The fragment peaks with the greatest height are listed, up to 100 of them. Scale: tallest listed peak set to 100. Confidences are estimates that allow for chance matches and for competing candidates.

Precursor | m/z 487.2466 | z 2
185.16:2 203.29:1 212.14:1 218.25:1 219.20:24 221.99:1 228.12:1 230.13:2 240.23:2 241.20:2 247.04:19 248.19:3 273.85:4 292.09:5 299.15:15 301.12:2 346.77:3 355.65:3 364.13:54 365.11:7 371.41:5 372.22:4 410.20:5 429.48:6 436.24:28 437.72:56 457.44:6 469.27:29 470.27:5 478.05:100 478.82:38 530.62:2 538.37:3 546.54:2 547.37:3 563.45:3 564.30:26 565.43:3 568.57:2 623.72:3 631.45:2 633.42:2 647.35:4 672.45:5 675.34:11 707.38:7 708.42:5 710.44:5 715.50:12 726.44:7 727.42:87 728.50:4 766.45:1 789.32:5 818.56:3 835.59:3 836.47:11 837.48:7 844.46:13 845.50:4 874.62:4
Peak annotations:
* 478.05 = precursor-H2O 2+
* 727.42 = y5
* 437.72 = y6 2+
* 364.13 = y5 2+
* 436.24 = y3
* 564.30 = y4
* 219.20 = a2
* 247.04 = b2
* 299.15 = y2
* 675.34 = b5
* 789.32 = b6
* 410.20 = b3
* 647.35 = a5
* 728.50 = y5 iso1
* 538.37 = b4
* 547.37 = y4-NH3
* 565.43 = y4 iso1
* 185.16 = y1
Call: VFYQHNR[Label:13C(6)15N(4)]
Assignment confidence: very high
Close rivals: none close
Modified residues: a heavy SILAC label on R7
Chemical formula: C38[13C]6H62N10[15N]4O11
Calculated monoisotopic mass: 972.4805 Da
Mass error: -1.9 ppm
Share of listed intensity explained: 66%
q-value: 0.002
Protein match: DNA-directed RNA polymerase subunit epsilon (rpoY, Q931U1)
Organism: Staphylococcus aureus
Measured neutral mass: 972.479 Da

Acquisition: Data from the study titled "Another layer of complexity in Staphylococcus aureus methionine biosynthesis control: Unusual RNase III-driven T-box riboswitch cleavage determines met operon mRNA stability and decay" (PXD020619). Sample from Staphylococcus aureus subsp. aureus str. Newman. Recorded for this sample: strain: Newman; material: cells; medium: chemically defined medium without methionine; treatment: methionine addition after methionine deprivation; dose: 10 mM methionine. Protein digestion was performed with trypsin. Fragment m/z values are accurate only to about 0.5.